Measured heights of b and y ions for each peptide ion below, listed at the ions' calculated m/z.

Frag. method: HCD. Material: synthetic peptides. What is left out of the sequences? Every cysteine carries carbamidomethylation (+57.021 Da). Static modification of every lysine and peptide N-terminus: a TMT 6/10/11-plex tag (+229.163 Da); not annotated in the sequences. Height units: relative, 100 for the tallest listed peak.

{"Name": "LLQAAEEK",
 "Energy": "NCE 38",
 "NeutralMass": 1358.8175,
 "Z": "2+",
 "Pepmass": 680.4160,
 "mz_array": [343.2543,376.2757,456.3383,505.3183,584.3969,634.3609,655.4340,705.3980,726.4711,776.4351,855.5137,904.4937,984.5563,1017.5778],
 "intensity_array": [100,65,61,33,60,26,31,35,21,48,24,30,16,34],
 "annotation": ["b1+","y1+","b2+","y2+","b3+","y3+","b4+","y4+","b5+","y5+","b6+","y6+","b7+","y7+"]}

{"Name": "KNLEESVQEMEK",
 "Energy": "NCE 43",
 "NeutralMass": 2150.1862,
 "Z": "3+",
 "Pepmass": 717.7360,
 "mz_array": [294.2177,351.2392,376.2757,407.7812,472.3025,505.3183,536.8238,580.3398,587.4281,629.8740,636.3588,693.9033,701.4710,765.4014,814.5551,893.4600,943.5977,1072.6403,1079.5604,1159.6724],
 "intensity_array": [12,44,83,25,85,48,100,65,16,10,37,10,21,21,9,11,15,12,4,10],
 "annotation": ["b1++","b2++","y1+","b3++","b4++","y2+","b5++","b6++","b1+","b7++","y3+","b8++","b2+","y4+","b3+","y5+","b4+","b5+","y7+","b6+"]}

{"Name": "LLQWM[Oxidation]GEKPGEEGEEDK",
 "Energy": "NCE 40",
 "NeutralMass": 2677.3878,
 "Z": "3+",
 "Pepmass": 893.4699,
 "mz_array": [343.2543,376.2757,456.3383,491.3027,584.3969,609.7880,620.3453,730.9204,749.3879,770.4763,779.4468,788.4169,806.4093,852.9382,872.4788,881.4490,935.4519,1103.5757,1121.5160,1218.5687,1575.8267],
 "intensity_array": [100,99,69,19,72,4,18,2,6,20,1,13,28,2,35,10,15,3,13,62,2],
 "annotation": ["b1+","y1+","b2+","y2+","b3+","y9++","y3+","b8++","y4+","b4+","b9++","y10++","y5+","y11++","b11++","y12++","y6+","b7+","y8+","y9+","y10+"]}

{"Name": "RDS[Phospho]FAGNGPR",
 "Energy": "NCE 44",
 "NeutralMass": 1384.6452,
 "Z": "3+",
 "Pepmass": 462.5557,
 "mz_array": [175.1190,193.6393,251.1528,272.1717,329.1932,386.2713,443.2361,500.2576,571.2947,718.3631],
 "intensity_array": [100,37,74,18,23,7,15,64,48,11],
 "annotation": ["y1+","b1++","b2++","y2+","y3+","b1+","y4+","y5+","y6+","y7+"]}

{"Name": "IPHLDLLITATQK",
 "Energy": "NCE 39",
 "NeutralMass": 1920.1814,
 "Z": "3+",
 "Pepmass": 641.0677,
 "mz_array": [289.1866,343.2543,345.7286,376.2757,403.2421,440.3070,445.7791,459.7841,502.3211,504.3343,516.3262,577.3660,605.3820,676.4191,777.4668,805.4769,890.5508,918.5610,1003.6349,1031.6451],
 "intensity_array": [13,7,4,11,100,3,15,41,3,8,10,7,14,9,16,4,6,2,2,2],
 "annotation": ["b3++","b1+","b4++","y1+","b5++","b2+","y6++","b6++","y7++","y2+","b7++","b3+","y3+","y4+","y5+","b5+","y6+","b6+","y7+","b7+"]}

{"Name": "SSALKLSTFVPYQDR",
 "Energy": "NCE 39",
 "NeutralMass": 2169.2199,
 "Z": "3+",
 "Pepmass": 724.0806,
 "mz_array": [175.1190,290.1459,317.2022,404.2343,418.2045,473.3103,475.2714,529.8524,573.3683,581.2678,588.3555,623.8922,678.3206,697.4264,746.9606,777.3890,791.9432,884.0038,924.4574,927.5198,945.6133,998.5614,1025.5051,1112.5371,1225.6212,1393.8456],
 "intensity_array": [100,8,18,18,7,44,32,21,27,4,22,55,55,55,30,10,4,3,9,5,2,6,9,15,9,2],
 "annotation": ["y1+","y2+","b1+","b2+","y3+","b5++","b3+","b6++","b7++","y4+","b4+","b8++","y5+","b9++","b10++","y6+","y11++","y13++","y7+","y14++","b5+","b14++","y8+","y9+","y10+","b9+"]}